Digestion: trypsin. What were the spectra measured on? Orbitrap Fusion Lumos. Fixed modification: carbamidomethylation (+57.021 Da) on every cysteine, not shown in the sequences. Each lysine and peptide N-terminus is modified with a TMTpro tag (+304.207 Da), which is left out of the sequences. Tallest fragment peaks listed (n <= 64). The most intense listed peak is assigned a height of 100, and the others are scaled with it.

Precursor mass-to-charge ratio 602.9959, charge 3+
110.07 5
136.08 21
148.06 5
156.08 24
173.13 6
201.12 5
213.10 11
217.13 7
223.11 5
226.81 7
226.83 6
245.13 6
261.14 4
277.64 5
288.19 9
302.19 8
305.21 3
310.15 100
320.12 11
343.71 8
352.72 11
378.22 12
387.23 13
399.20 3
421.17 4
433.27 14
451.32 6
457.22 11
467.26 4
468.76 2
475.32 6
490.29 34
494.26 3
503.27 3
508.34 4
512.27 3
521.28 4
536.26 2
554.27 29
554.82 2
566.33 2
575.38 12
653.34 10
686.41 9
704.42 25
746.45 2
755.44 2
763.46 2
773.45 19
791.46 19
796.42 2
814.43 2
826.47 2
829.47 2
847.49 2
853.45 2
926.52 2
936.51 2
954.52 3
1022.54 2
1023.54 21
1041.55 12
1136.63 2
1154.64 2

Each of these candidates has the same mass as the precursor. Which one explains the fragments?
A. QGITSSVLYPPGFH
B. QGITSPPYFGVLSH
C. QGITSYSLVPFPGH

Answer: C (QGITSYSLVPFPGH). Ion types: b and y; matched: 8 for A, 6 for B and 15 for C.

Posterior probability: 0.99
Assignments:
  110.07 Imm-H
  136.08 Imm-Y
  156.08 y1
  173.13 int(SL-CO)
  201.12 int(SL)
  213.10 y2
  217.13 int(PF-CO)
  245.13 int(PF)
  277.64 y5++
  305.21 intact tag
  310.15 y3
  399.20 int(PFPG)
  433.27 b1
  457.22 y4
  490.29 b2
  554.27 y5
  575.38 a3
  653.34 y6
  686.41 b4-H2O
  704.42 b4
  763.46 a5
  773.45 b5-H2O
  791.46 b5
  853.45 y8
  926.52 a6
  936.51 b6-H2O
  954.52 b6
  1023.54 b7-H2O
  1041.55 b7
  1136.63 b8-H2O
  1154.64 b8